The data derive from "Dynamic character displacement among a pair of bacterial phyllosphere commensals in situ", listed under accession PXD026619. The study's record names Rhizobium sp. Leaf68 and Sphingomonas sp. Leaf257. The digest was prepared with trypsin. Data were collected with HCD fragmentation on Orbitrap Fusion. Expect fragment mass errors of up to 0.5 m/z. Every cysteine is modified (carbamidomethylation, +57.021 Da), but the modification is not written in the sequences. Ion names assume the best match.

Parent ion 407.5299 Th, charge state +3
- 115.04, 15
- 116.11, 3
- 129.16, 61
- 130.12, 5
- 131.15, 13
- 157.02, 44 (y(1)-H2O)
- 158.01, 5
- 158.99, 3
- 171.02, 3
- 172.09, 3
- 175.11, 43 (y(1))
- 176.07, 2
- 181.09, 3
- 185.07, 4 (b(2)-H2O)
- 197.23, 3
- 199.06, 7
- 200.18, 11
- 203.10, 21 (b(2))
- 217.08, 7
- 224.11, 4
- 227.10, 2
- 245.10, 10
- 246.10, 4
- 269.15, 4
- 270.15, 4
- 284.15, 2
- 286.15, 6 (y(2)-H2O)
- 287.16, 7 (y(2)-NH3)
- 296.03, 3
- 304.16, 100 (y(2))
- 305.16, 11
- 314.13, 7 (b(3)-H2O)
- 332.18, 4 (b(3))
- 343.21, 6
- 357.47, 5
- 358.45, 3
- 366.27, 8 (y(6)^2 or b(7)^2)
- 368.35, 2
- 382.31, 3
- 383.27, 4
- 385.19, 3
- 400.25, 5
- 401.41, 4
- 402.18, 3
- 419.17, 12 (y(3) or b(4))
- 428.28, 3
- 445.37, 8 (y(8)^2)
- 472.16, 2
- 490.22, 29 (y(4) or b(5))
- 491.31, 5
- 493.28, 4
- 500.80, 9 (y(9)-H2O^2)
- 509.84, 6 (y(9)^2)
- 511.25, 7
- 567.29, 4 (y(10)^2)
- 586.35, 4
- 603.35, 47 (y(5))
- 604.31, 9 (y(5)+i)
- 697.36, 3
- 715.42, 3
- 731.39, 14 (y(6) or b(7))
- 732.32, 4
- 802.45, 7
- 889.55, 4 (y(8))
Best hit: SDESAKLADER (0.99)
Modified residues: none
Formula: C48H81N15O22
Theoretical neutral mass: 1219.5681 Da
Cleavages seen: 6 of 10
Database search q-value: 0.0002